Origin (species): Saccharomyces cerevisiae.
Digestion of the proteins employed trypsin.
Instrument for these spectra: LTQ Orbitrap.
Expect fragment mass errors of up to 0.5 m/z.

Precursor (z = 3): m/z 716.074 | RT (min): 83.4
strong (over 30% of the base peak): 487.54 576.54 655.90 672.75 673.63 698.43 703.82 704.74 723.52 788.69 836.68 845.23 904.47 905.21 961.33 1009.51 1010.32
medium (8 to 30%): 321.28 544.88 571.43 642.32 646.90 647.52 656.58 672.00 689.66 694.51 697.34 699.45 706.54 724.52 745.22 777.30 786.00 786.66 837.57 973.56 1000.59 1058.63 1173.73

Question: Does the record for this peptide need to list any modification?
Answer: Yes, a heavy SILAC label on K1 and a heavy SILAC label on R19.

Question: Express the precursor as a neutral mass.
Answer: Computed: 2145.200 Da. Method: (m/z − 1.00728) × 3.

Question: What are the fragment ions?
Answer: 576.54 -> y5, 723.52 -> y6 +F, 836.68 -> y7 +I, 973.56 -> y8 +H, 487.54 -> y8^2, 544.88 -> y9^2 +D, 745.22 -> y13^2, 788.69 -> y14^2 +S, 845.23 -> y15^2 +I, 571.43 -> b5, 1058.63 -> b10, 1173.73 -> b11 +D, 655.90 -> b12^2 +H, 786.00 -> b14^2 +IF, 706.54 -> y6-17, 646.90 -> b12-18^2, 777.30 -> b14-18^2, 724.52 -> y6 isotope, 837.57 -> y7 isotope

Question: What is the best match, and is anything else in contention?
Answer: K(+6.02)PILISAAEEDHIFPANLR(+6.02) (confidence 99%)

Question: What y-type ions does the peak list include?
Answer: y5, y6, y7, y8, y9, y13, y14 and y15.

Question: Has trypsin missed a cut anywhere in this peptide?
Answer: None present.